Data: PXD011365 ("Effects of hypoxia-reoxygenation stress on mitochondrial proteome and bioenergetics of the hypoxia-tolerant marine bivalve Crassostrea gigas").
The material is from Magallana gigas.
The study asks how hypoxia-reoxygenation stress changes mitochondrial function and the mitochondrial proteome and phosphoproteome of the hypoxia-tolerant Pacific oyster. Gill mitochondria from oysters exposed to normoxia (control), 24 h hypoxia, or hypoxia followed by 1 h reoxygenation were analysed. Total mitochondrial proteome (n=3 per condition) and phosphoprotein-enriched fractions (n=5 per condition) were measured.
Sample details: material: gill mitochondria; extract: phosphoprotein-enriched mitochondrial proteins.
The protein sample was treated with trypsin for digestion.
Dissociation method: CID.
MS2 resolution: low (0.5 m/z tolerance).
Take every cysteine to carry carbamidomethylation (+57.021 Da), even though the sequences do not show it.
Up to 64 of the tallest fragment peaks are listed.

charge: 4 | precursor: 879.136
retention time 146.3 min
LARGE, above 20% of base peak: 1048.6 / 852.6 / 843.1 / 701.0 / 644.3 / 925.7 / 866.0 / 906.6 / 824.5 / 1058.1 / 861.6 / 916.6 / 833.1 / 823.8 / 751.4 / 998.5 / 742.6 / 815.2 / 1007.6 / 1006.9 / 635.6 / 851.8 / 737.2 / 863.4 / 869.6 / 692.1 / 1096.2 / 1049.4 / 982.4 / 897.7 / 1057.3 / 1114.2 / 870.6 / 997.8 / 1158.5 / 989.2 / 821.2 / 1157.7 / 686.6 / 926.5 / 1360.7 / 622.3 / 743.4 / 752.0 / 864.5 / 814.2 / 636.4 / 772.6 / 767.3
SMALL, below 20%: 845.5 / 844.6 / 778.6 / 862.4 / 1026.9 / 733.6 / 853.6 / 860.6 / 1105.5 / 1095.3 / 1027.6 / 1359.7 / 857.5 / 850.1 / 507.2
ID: QTFSGHESDINAITYFPNGYAFATGSDDATCR
Assignment confidence: 90%
Next best: n/a
Modifications: only the fixed ones | Intensity explained: 32% | Backbone bonds with an ion: 12 of 31 | Neutral mass: 3512.515 Da
Annotation: 507.2 = y4, 622.3 = y5, 644.3 = b12++, 701.0 = b13++, 737.2 = y6, 751.4 = b14++, 824.5 = y7, 833.1 = b15++, 851.8 = y16++, 906.6 = b16++, 925.7 = y17++, 982.4 = y9, 989.2 = b9, 1006.9 = y18++, 1057.3 = y19++, 1114.2 = y20++, 1157.7 = b21++